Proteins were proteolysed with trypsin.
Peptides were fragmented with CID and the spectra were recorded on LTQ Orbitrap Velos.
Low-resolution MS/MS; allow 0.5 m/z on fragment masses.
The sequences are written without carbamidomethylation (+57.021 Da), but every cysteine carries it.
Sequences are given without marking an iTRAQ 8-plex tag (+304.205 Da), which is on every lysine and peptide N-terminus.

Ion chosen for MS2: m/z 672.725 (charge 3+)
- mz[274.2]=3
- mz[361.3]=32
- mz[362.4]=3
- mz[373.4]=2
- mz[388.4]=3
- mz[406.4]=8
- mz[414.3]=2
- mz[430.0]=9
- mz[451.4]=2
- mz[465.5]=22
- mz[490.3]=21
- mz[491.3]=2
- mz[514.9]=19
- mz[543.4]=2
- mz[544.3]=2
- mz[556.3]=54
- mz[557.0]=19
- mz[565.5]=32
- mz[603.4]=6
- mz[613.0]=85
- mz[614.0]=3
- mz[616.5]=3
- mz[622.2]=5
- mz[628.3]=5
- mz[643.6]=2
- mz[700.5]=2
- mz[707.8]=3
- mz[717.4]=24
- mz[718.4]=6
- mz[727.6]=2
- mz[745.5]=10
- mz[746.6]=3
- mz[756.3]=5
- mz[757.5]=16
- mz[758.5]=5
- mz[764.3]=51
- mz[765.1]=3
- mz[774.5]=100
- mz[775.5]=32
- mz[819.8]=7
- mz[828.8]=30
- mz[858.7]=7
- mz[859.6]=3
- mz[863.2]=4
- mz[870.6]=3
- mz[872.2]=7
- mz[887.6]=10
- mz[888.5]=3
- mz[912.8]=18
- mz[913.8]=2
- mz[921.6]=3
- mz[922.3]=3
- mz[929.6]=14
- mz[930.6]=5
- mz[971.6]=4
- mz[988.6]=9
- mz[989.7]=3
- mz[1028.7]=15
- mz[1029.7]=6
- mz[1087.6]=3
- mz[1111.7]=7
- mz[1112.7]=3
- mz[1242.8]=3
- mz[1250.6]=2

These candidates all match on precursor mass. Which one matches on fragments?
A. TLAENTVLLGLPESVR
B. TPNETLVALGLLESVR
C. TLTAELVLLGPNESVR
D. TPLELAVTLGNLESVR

Answer: D
Counting the matched b and y ions gives 7 for A, 8 for B, 5 for C and 19 for D.

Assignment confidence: confident, 99%
Ion assignments:
y7	774.5
b9-H2O^2	613.0
b8-H2O^2	556.3
b12^2	764.3
y3	361.3
y7 isotope	775.5
b8^2	565.5
b13^2	828.8
y6	717.4
b6^2	465.5
y4	490.3
b7^2	514.9
b15-H2O^2	912.8
y14^2	757.5
b7	1028.7
b6	929.6
y8	887.6
b4	745.5
y9	988.6
b5^2	430.0
b1	406.4
b8-H2O	1111.7
b14^2	872.2
b5	858.7
y5	603.4
y6 isotope	718.4
b7 isotope	1029.7
b6 isotope	930.6
y9-NH3	971.6
b4 isotope	746.6
b8-H2O isotope	1112.7
b15^2	921.6
y8 isotope	888.5
b9	1242.8
b5 isotope	859.6
y2	274.2
b3	616.5
y10	1087.6
y9 isotope	989.7
y3 isotope	362.4
y4 isotope	491.3
b4-H2O	727.6
y10^2	544.3